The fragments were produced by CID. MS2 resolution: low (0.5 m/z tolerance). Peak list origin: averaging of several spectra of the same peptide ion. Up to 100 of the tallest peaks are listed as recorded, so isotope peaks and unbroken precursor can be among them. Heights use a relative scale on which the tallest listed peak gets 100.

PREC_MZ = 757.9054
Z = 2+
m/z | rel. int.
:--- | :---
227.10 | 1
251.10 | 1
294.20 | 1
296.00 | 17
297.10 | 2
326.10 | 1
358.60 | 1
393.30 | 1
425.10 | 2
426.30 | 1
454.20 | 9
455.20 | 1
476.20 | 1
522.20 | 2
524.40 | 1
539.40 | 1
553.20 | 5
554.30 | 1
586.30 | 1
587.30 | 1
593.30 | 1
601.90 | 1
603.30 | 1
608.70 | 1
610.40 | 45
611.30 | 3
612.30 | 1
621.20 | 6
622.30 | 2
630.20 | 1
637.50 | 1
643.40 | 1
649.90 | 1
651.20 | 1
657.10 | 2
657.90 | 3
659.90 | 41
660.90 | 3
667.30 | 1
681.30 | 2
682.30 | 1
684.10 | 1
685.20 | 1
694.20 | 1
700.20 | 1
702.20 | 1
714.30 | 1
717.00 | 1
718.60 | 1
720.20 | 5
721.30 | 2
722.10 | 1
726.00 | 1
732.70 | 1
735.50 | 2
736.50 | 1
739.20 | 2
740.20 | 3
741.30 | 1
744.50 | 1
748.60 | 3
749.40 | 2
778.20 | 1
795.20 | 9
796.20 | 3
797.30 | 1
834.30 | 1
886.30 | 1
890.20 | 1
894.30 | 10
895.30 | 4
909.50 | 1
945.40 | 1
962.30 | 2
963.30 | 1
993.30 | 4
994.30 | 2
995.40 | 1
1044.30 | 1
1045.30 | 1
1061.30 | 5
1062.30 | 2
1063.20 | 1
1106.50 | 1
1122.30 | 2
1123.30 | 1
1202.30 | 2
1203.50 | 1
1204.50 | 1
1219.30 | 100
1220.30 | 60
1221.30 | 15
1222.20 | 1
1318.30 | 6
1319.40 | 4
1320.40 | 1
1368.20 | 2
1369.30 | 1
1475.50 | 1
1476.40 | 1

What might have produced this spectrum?
PVVPEVVNQVC(cam)FK
Certainty: high, 99%
Lower-ranked matches: none in contention

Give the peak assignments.
296.00 → b3
454.20 → y3
455.20 → y3 isotope
553.20 → y4
554.30 → y4 isotope
610.40 → y10^2+
621.20 → b6
622.30 → b6 isotope
659.90 → y11^2+
681.30 → y5
682.30 → y5 isotope
720.20 → b7
721.30 → b7 isotope
748.60 → precursor-H2O^2+
795.20 → y6
796.20 → y6 isotope
894.30 → y7
895.30 → y7 isotope
962.30 → b9
963.30 → b9 isotope
993.30 → y8
994.30 → y8 isotope
1061.30 → b10
1062.30 → b10 isotope
1219.30 → y10
1220.30 → y10 isotope
1318.30 → y11
1319.40 → y11 isotope

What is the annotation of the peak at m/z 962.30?
At m/z 962.30: b9, corresponding to the first 9 residues (PVVPEVVNQ), charge 1+.

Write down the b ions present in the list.
b3, b6, b7, b9 and b10.

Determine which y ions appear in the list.
y3, y4, y5, y6, y7, y8, y10 and y11.

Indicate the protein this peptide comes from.
Aspartate ammonia-lyase (aspA, P0AC38), residues 330 to 342.